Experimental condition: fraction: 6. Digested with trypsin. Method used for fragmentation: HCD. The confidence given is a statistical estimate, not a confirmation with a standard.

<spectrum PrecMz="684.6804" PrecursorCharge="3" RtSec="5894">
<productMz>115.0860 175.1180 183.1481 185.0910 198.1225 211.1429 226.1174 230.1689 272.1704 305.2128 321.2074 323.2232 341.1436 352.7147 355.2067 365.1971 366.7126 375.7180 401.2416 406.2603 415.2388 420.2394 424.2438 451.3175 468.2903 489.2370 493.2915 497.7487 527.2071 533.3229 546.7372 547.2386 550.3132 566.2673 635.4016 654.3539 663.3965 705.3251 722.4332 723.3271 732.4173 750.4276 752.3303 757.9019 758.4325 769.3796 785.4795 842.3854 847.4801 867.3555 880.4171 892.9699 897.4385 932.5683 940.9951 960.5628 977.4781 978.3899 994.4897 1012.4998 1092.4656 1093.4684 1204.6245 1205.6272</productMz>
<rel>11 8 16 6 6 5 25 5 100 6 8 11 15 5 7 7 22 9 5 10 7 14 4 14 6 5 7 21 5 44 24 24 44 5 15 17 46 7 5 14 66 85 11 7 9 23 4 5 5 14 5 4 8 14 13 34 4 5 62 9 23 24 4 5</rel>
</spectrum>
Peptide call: [+304.2071]-TSGISPLPQDGELT[+79.9663]PR (99%)
Modifications: a TMTpro tag on the N-terminus and phosphorylation on T14 | Molecular formula: C79[13C]7H144N21[15N]2O32P | Theoretical neutral mass: 2051.0261 Da | Precursor mass error: -3.3 ppm | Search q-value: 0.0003
Peak identities: {"y1": 175.12, "int PL-CO": 183.15, "int SP": 185.09, "int PQ-CO": 198.12, "int PL": 211.14, "int PQ": 226.12, "y2": 272.17, "cleaved tag": 305.21, "int PQD": 341.14, "y3-H3PO4": 355.21, "b1": 406.26, "y4-H3PO4": 468.29, "b2": 493.29, "y9-H3PO4++": 497.75, "int PQDGE": 527.21, "y9++": 546.74, "y9++ M+1": 547.24, "b3": 550.31, "y4": 566.27, "a4": 635.40, "y6-H3PO4": 654.35, "b4": 663.40, "a5": 722.43, "b5-H2O": 732.42, "b5": 750.43, "y6": 752.33, "y7-H3PO4": 769.38, "b6": 847.48, "y7": 867.36, "y8-H3PO4": 897.44, "a7": 932.57, "b7": 960.56, "y8-NH3": 978.39, "y9-H3PO4": 994.49, "y9": 1092.47, "y9 M+1": 1093.47, "y11-H3PO4": 1204.62, "y11-H3PO4 M+1": 1205.63}